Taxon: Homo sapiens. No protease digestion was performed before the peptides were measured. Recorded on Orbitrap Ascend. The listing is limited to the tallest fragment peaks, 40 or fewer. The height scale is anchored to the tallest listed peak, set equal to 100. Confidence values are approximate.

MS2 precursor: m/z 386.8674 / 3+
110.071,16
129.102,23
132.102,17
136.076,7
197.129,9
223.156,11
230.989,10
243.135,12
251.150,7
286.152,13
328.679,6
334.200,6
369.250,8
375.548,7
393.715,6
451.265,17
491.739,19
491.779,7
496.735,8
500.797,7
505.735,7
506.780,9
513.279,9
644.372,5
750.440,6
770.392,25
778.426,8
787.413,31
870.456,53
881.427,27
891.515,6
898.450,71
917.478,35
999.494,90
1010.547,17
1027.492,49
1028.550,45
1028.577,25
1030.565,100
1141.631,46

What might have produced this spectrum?
REVDRNQEL 99%

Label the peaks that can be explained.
[(132.102, "y1"), (243.135, "y2-H2O"), (286.152, "b2"), (328.679, "b5^2"), (505.735, "b8-NH3^2"), (770.392, "b6"), (870.456, "a7"), (881.427, "b7-NH3"), (898.450, "b7"), (999.494, "a8"), (1027.492, "b8")]

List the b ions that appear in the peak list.
b2, b5, b6, b7 and b8.

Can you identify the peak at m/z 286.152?
The ion observed at m/z 286.152 is b2. It represents the first 2 residues (RE), charge 1+.